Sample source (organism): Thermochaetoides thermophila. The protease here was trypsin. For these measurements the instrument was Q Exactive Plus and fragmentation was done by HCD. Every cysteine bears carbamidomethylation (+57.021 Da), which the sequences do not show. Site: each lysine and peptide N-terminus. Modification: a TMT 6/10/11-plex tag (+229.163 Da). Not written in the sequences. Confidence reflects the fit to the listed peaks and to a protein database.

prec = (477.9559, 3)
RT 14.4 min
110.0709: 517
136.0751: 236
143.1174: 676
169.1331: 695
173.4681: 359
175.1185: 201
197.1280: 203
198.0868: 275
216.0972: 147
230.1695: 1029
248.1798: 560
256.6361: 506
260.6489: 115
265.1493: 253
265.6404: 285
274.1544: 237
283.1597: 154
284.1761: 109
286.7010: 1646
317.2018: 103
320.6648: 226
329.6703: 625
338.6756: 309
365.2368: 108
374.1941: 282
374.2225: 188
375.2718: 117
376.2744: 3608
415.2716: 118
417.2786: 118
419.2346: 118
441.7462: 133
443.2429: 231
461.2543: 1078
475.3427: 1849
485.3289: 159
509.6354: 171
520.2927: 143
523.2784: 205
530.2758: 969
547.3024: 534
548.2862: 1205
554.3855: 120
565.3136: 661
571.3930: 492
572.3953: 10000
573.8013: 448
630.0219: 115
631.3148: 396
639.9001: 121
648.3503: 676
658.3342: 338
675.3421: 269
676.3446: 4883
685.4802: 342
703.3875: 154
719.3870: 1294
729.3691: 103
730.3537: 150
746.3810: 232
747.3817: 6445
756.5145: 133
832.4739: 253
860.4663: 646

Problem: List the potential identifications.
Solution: SGSSQALPVK
Certainty: 99%

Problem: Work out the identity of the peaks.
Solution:
- 169.1331: internal PV-CO
- 197.1280: internal PV
- 198.0868: internal SQ-H2O
- 216.0972: internal SQ
- 230.1695: tag ion
- 286.7010: y3^2
- 317.2018: b1
- 374.2225: b2
- 376.2744: y1
- 443.2429: b3-H2O
- 461.2543: b3
- 475.3427: y2
- 520.2927: a4
- 530.2758: b4-H2O
- 548.2862: b4
- 554.3855: y3-H2O
- 572.3953: y3
- 648.3503: a5
- 658.3342: b5-H2O
- 676.3446: b5
- 685.4802: y4
- 719.3870: a6
- 729.3691: b6-H2O
- 730.3537: b6-NH3
- 747.3817: b6
- 756.5145: y5
- 832.4739: a7
- 860.4663: b7

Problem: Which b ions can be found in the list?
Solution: b1, b2, b3, b4, b5, b6 and b7.

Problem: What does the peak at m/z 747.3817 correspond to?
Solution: The peak at m/z 747.3817 is the ion b6, which here means the first 6 residues (SGSSQA), charge 1+.